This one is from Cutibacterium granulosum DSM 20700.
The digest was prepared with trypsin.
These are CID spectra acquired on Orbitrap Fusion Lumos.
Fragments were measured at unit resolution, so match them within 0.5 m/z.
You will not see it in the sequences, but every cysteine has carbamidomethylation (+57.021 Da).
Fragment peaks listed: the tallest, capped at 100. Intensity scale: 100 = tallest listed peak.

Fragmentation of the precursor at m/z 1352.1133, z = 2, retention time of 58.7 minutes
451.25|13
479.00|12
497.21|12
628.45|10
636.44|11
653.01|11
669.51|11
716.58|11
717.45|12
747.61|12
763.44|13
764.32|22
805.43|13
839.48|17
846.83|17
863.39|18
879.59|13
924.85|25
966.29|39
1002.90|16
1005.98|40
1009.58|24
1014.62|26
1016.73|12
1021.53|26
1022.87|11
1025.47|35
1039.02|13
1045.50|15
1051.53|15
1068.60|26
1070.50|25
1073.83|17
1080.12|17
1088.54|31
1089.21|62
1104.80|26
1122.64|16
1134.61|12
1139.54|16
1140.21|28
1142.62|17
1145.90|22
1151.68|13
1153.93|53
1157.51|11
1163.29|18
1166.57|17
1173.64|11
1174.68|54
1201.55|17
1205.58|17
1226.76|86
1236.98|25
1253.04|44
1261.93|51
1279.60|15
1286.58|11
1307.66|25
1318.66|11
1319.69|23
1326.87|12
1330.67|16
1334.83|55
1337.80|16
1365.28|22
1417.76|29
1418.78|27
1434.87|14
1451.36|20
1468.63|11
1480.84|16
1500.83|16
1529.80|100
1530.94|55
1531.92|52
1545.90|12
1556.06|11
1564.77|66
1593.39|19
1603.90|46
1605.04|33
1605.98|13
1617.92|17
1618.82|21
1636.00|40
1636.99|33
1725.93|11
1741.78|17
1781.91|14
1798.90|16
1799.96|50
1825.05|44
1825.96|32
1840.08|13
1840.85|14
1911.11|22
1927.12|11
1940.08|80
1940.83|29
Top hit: MNVDTDTQYAFSRPVVDHVMTNY (high)
PTMs: none | Formula: C117H175N31O39S2 | Precursor mass error: +0.6 ppm | Matched intensity: 35% | Cleavages seen: 13 of 22 | Observed mass: 2702.212 Da | Peptide ends: one end was not made by the enzyme | Order not shown by the fragments: M1-D6, P14-V15, H18-V19, M20-N22
Labelled peaks: 764.32 -> y6, 879.59 -> y7, 1014.62 -> y17 2+, 1051.53 -> b9-NH3, 1068.60 -> b9, 1088.54 -> b19 2+, 1122.64 -> b10-NH3 or y19 2+, 1139.54 -> b10, 1174.68 -> y10, 1261.93 -> b22 2+, 1286.58 -> b11, 1330.67 -> y11, 1417.76 -> y12, 1418.78 -> y12 13C, 1529.80 -> b13, 1530.94 -> b13 13C, 1564.77 -> y13, 1617.92 -> y14-H2O, 1636.00 -> y14, 1636.99 -> y14 13C, 1725.93 -> b15, 1781.91 -> y15-NH3, 1798.90 -> y15, 1825.05 -> b16, 1825.96 -> b16 13C, 1927.12 -> y16, 1940.08 -> b17